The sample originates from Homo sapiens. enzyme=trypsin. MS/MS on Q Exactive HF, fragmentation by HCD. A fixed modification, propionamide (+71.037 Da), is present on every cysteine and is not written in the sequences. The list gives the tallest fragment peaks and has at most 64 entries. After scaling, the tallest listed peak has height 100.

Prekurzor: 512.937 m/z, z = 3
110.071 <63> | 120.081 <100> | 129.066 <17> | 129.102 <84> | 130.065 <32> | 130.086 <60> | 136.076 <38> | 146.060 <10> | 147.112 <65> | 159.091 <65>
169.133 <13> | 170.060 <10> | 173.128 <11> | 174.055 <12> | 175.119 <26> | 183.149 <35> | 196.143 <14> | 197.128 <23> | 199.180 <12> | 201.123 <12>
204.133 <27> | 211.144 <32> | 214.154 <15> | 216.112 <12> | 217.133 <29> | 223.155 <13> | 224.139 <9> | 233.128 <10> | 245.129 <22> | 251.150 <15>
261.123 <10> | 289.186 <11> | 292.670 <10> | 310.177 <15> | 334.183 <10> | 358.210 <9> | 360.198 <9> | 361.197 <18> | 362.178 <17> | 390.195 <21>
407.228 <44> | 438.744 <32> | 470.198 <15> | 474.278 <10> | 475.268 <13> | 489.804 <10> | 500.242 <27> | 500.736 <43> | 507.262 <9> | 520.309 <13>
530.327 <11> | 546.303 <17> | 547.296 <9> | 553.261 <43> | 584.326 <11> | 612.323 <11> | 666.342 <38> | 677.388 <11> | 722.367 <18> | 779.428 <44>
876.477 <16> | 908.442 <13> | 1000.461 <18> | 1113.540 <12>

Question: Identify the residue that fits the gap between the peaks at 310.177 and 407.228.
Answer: Observed 97.051, residue mass 97.053, matched to proline (P).

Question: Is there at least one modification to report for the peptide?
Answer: Nope.

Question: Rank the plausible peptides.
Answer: QLHLHWSDLPYK
Reliability: 0.99

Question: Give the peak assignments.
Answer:
m/z 147.112: y1 +K
m/z 310.177: y2 +Y
m/z 407.228: y3 +P
m/z 520.309: y4 +L
m/z 722.367: y6 +SD
m/z 908.442: y7 +W
m/z 129.102: y1-H2O
m/z 130.086: y1-NH3
m/z 390.195: y3-NH3
m/z 224.139: b2-H2O
m/z 361.197: b3-H2O
m/z 362.178: b3-NH3
m/z 474.278: b4-H2O
m/z 475.268: b4-NH3
m/z 612.323: b5-NH3
m/z 1000.461: b8-NH3
m/z 500.242: b8-H2O 2+
m/z 500.736: b8-NH3 2+
m/z 1113.540: b9-NH3
m/z 214.154: a2
m/z 507.262: prec-NH3 3+
m/z 183.149: LP-CO internal
m/z 211.144: LP internal
m/z 223.155: LH-CO internal
m/z 233.128: PY-CO internal
m/z 251.150: LH internal
m/z 261.123: PY internal
m/z 110.071: Imm-H
m/z 136.076: Imm-Y
m/z 159.091: Imm-W
Probably mixed in: FPLIYGEGK (2+, m/z 512.28): y2 204.133, b2 245.129, b3 358.210, y5 553.261, y6 666.342, y7 779.428, y8 876.477